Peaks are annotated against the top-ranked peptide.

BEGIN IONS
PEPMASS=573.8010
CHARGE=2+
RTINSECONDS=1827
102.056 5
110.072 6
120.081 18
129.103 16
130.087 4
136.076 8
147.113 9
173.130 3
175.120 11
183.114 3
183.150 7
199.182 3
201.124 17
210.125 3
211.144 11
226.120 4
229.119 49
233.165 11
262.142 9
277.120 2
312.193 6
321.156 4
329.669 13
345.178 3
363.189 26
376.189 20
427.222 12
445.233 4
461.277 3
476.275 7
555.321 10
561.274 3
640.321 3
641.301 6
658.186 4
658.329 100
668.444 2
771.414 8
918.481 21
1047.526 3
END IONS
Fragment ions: 175.120 -> y1; 561.274 -> y5; 658.329 -> y6; 329.669 -> y6²⁺; 771.414 -> y7; 918.481 -> y8; 1047.526 -> y9; 229.119 -> b2; 376.189 -> b3; 640.321 -> y6-H2O; 641.301 -> y6-NH3; 321.156 -> y6-NH3²⁺; 201.124 -> a2; 183.150 -> int(IP-CO); 211.144 -> int(IP); 226.120 -> int(PQ); 277.120 -> int(EF); 102.056 -> immonium E; 120.081 -> immonium F
Assignment: VEFIPQSGNR, 99%
Modifications: none | Calculated mass: 1145.5829 Da | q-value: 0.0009 | Order not fixed by the main ion series: Q6-N9

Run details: The sample derives from Saccharomyces cerevisiae. Proteins were proteolysed with trypsin. The fragmentation method was HCD.